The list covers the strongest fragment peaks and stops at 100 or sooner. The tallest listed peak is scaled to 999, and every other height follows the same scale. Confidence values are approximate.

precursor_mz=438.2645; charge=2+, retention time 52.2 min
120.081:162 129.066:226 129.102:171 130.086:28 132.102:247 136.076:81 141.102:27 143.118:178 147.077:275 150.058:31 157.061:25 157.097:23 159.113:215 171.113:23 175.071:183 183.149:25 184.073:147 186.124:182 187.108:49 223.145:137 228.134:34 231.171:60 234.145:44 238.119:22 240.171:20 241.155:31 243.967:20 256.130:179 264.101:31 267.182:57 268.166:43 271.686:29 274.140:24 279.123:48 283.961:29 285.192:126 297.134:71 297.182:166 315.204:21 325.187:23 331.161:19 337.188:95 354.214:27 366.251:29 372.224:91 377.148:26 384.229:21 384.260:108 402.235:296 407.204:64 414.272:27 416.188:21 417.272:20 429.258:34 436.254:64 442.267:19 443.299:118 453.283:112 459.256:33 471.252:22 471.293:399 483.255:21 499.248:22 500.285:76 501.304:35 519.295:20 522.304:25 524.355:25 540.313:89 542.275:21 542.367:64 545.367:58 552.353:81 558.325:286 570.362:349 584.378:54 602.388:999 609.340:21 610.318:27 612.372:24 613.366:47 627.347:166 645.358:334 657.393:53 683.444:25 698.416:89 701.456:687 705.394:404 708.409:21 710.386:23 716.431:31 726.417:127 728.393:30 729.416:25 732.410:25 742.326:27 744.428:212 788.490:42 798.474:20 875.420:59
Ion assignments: 132.102 -> y1 +L; 231.171 -> y2 +V; 417.272 -> y4 +VS; 545.367 -> y5 +K; 602.388 -> y6 +G; 701.456 -> y7 +V; 788.490 -> y8 +S; 175.071 -> b2 +SS; 274.140 -> b3 +V; 331.161 -> b4 +G; 459.256 -> b5 +K; 558.325 -> b6 +V; 645.358 -> b7 +S; 744.428 -> b8 +V; 584.378 -> y6-H2O; 683.444 -> y7-H2O; 157.061 -> b2-H2O; 256.130 -> b3-H2O; 540.313 -> b6-H2O; 627.347 -> b7-H2O; 726.417 -> b8-H2O; 147.077 -> a2; 716.431 -> a8; 429.258 -> parent-H2O++; 129.102 -> int. VG-CO; 157.097 -> int. VG; 159.113 -> int. SV-CO; 186.124 -> int. GK; 187.108 -> int. SV; 285.192 -> int. VGK; 315.204 -> int. KVS; 372.224 -> int. SVGK; 384.260 -> int. VGKV; 414.272 -> int. KVSV
Sequence: SSVGKVSVL
Reliability: 99%
Chemical formula: C38H70N10O13
Cleavages seen: 8 of 8
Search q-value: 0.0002
Precursor neutral mass: 874.514 Da
Residues whose order the peaks leave open: none

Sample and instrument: Sample source (organism): Homo sapiens. Experimental condition: material: primary tumor tissue (colon); clinical group: gastrointestinal stromal tumor; extract: HLA class I peptides (W6/32 immunoprecipitation). No protease step here; the peptides were measured undigested. Mass spectrometer: Orbitrap Ascend.